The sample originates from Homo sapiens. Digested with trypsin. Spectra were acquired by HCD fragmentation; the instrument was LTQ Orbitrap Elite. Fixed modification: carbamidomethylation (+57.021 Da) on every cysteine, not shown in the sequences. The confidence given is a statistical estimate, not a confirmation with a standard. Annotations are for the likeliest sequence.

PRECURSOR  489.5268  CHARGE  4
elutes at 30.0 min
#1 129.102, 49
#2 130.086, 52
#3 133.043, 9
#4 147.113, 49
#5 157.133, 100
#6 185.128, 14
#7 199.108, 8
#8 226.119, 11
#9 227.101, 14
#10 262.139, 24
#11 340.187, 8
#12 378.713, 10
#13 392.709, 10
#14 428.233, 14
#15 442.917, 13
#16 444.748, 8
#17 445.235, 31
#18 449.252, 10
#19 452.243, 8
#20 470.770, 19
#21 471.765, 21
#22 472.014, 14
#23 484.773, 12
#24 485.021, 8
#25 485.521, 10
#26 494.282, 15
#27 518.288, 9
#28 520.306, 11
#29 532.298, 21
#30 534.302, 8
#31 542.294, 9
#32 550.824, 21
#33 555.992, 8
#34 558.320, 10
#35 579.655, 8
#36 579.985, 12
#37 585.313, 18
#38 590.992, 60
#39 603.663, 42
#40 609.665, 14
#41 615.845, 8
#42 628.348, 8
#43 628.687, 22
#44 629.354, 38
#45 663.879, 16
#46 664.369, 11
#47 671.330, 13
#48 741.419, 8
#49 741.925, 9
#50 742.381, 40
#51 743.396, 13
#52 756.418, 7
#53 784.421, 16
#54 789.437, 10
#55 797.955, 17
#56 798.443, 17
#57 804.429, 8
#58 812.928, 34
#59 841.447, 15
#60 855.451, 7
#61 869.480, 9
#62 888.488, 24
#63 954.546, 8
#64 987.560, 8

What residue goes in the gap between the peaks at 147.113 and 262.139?
The gap is 115.026, which matches aspartate (D), residue mass 115.027.

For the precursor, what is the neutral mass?
Computed: 1954.078 Da. Method: (m/z − 1.00728) × 4.

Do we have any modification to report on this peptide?
No, none.

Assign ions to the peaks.
- y1, 147.113
- y2, 262.139
- y8, 888.488
- y8++, 444.748
- y9, 987.560
- y9++, 494.282
- y10++, 550.824
- y12+++, 442.917
- y15+++, 590.992
- y16+++, 628.687
- y16++++, 471.765
- b2, 185.128
- b5, 629.354
- b7, 855.451
- b7++, 428.233
- b8++, 484.773
- b9++, 534.302
- b14+++, 532.298
- b16+++, 603.663
- y1-H2O, 129.102
- y1-NH3, 130.086
- b14-NH3++, 789.437
- a2, 157.133
- prec-H2O++++, 485.021
- internal PE-CO, 199.108
- internal PE, 227.101
- internal PEL, 340.187
- internal CRK, 445.235
- internal LCRK, 558.320
- Imm-C(cam), 133.043
- y16++++ isotope, 472.014

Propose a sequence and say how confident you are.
{"ALCRKPELVNGRLSVDK": 0.99}